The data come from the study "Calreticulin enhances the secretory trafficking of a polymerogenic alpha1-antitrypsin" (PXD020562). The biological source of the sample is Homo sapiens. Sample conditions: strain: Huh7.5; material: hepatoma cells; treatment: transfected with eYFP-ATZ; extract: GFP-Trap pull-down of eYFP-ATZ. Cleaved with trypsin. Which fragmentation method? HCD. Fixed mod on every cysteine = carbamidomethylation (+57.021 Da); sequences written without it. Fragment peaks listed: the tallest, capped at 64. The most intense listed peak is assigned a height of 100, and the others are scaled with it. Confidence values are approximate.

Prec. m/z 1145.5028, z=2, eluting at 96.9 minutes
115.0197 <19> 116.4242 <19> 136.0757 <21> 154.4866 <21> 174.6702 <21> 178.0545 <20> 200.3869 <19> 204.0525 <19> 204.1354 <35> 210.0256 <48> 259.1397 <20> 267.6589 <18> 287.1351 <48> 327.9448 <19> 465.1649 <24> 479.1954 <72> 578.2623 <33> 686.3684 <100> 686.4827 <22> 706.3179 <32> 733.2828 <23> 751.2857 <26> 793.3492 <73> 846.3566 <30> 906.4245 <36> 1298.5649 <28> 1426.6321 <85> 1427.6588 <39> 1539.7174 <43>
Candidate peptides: {"TGGAYGEDLGADYNLSQVCDGK": "90%"}
Mass error: +2.4 ppm
Protein match: Fatty acid synthase (FASN, P49327)
Position in protein: 2450-2471
Observed mass: 2288.991 Da
Residues whose order the peaks leave open: T1-A4, Y5-D8, G10-A11, D12-N14, C19-D20, G21-K22
Ions assigned:
204.1354 y2
479.1954 y4
578.2623 y5
706.3179 y6
793.3492 y7
906.4245 y8
1298.5649 y11
1426.6321 y13
1539.7174 y14
287.1351 b4
751.2857 b8
733.2828 b8-18
846.3566 b9-18
259.1397 a4
465.1649 YGED internal
136.0757 imm. Y